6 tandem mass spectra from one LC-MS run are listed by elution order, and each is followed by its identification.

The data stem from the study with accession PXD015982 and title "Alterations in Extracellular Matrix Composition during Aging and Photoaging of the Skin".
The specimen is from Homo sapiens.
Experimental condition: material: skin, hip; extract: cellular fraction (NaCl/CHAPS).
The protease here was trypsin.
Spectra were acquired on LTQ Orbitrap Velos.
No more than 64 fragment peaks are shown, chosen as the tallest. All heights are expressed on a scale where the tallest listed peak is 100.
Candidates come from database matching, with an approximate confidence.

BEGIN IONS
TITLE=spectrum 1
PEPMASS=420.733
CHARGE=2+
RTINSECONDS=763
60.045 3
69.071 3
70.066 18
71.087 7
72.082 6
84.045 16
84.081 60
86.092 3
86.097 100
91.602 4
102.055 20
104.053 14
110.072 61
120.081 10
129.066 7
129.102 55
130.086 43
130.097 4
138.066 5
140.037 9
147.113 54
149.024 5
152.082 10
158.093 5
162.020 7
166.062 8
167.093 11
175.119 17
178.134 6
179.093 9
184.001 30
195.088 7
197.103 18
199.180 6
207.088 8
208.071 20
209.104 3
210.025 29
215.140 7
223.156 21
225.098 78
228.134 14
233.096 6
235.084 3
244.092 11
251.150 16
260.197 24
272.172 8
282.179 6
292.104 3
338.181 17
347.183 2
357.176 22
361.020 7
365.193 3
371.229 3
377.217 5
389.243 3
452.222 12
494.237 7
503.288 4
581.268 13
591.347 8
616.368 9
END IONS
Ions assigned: 147.113: y1, 260.197: y2, 389.243: y3, 503.288: y4, 616.368: y5, 377.217: y6++, 225.098: b2, 338.181: b3, 452.222: b4, 581.268: b5, 129.102: y1-H2O, 130.086: y1-NH3, 371.229: y3-H2O, 207.088: b2-H2O, 60.045: a1, 197.103: a2, 223.156: int. HL-CO, 228.134: int. LN, 244.092: int. NE, 251.150: int. HL, 357.176: int. LNE, 365.193: int. HLN, 494.237: int. HLNE, 84.045: Imm-E-H2O, 84.081: Imm-K-NH3, 86.097: Imm-L/I, 102.055: Imm-E, 110.072: Imm-H
Best match: SHLNEIK (99%)
Modifications: none
Bonds covered: 6 of 6
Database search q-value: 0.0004
Protein: Mast cell carboxypeptidase A (CPA3, P15088)
Residues: 292-298
Protein's organism: Homo sapiens

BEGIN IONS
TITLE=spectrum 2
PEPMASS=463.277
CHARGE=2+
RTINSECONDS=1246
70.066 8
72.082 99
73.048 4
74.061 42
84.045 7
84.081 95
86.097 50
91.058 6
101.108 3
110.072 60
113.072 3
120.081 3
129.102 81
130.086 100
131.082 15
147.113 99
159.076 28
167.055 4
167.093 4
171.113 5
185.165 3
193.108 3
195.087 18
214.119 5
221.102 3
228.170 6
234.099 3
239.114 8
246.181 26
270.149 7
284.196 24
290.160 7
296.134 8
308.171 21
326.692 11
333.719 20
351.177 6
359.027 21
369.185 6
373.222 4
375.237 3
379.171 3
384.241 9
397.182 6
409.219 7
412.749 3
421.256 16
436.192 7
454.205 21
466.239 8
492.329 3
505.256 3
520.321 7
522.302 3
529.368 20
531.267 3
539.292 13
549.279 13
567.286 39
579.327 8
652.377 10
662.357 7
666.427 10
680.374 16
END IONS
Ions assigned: 147.113: y1, 246.181: y2, 529.368: y5, 666.427: y6, 333.719: y6++, 384.241: y7++, 412.749: y8++, 159.076: b2, 397.182: b4, 454.205: b5, 567.286: b6, 680.374: b7, 129.102: y1-H2O, 130.086: y1-NH3, 228.170: y2-H2O, 375.237: y7-H2O++, 379.171: b4-H2O, 436.192: b5-H2O, 549.279: b6-H2O, 662.357: b7-H2O, 74.061: a1, 131.082: a2, 369.185: a4, 539.292: a6, 652.377: a7, 167.093: int. HG-CO, 171.113: int. GL, 195.087: int. HG, 221.102: int. TH-H2O, 239.114: int. TH, 284.196: int. GLL, 296.134: int. GTH, 308.171: int. HGL, 409.219: int. THGL, 421.256: int. HGLL, 72.082: Imm-V, 84.081: Imm-K-NH3, 86.097: Imm-L/I, 101.108: Imm-K, 110.072: Imm-H
Best match: TGTHGLLVK (99%)
Modifications: none
Bonds covered: 8 of 8
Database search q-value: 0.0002
Protein: Alpha-2-macroglobulin (A2M, P01023)
Residues: 508-516
Protein's organism: Homo sapiens

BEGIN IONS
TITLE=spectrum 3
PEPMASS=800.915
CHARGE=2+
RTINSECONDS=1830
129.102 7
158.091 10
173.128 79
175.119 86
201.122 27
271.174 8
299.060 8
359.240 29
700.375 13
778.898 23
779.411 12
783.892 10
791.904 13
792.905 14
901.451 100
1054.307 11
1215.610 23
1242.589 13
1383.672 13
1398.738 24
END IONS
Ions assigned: 175.119: y1, 359.240: y3, 901.451: y9, 201.122: b2, 700.375: b7, 1242.589: b13, 158.091: y1-NH3, 271.174: y2-NH3, 1383.672: y14-NH3, 779.411: b8-H2O, 173.128: a2, 791.904: p-H2O++
Best match: SIGTANRPMGAGEALR (90%)
Modifications: none
Bonds covered: 4 of 15
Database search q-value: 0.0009
Protein: Interleukin enhancer-binding factor 3 (ILF3, Q12906)
Residues: 258-273
Protein's organism: Homo sapiens

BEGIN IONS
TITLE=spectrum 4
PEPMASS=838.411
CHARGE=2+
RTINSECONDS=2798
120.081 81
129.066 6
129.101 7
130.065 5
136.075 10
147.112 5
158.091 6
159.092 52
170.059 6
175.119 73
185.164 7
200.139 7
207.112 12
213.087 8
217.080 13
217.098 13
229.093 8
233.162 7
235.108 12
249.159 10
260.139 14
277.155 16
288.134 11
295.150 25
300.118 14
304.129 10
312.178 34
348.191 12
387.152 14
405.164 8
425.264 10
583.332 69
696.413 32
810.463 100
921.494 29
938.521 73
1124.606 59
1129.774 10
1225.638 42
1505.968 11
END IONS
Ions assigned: 175.119: y1, 312.178: y2, 425.264: y3, 583.332: y5, 696.413: y6, 810.463: y7, 938.521: y8, 1124.606: y9, 1225.638: y10, 235.108: b2, 158.091: y1-NH3, 295.150: y2-NH3, 921.494: y8-NH3, 217.098: b2-H2O, 304.129: b3-H2O, 207.112: a2, 217.080: int. SE, 260.139: int. TW-CO, 288.134: int. TW, 405.164: int. SSET, 120.081: Imm-F, 159.092: Imm-W
Best match: FSSETWQNLGTLHR (99%)
Modifications: none
Bonds covered: 10 of 13
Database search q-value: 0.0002
Protein: Putative protein-lysine deacylase ABHD14B (ABHD14B, Q96IU4)
Residues: 43-56
Protein's organism: Homo sapiens

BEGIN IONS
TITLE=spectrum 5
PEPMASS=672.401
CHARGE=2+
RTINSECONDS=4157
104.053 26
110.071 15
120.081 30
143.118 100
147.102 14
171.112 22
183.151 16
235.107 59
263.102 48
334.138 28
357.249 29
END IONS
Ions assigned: 357.249: y3, 263.102: b2, 334.138: b3, 235.107: a2, 120.081: Imm-F
Best match: DFALLSLQVPLK (90%)
Modifications: none
Bonds covered: 3 of 11
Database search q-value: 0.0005

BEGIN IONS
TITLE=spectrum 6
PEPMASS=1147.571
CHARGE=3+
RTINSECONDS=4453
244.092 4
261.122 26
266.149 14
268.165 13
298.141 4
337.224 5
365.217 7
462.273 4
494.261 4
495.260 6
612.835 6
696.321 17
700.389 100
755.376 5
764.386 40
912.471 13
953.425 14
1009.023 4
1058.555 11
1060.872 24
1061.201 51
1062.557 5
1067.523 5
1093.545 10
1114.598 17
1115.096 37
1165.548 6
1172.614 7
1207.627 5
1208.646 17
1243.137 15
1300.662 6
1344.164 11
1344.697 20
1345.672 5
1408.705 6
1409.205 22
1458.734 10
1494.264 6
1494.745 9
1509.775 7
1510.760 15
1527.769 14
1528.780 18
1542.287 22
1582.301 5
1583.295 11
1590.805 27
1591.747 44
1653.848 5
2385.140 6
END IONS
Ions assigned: 700.389: y6, 912.471: y8, 612.835: y11++, 1527.769: y14, 764.386: y14++, 1114.598: y20++, 1207.627: y22++, 1243.137: y23++, 1300.662: y24++, 1344.164: y25++, 1408.705: y26++, 1542.287: y29++, 1590.805: y30++, 1060.872: y30+++, 261.122: b2, 1509.775: y14-H2O, 1510.760: y14-NH3, 755.376: y14-H2O++, 1582.301: y30-NH3++, 266.149: int. PPA, 268.165: int. PAV, 365.217: int. PPAV, 462.273: int. PPPAV, 494.261: int. PPAVE, 1061.201: y30+++ M+1, 1115.096: y20++ M+1, 1528.780: y14 M+1
Best match: YPPPAVESDAADIVFLIDSSEGVRPDGFAHIR (90%)
Modifications: none
Bonds covered: 12 of 31
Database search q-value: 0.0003
Protein: Collagen alpha-3(VI) chain (COL6A3, P12111)
Residues: 1425-1456
Protein's organism: Homo sapiens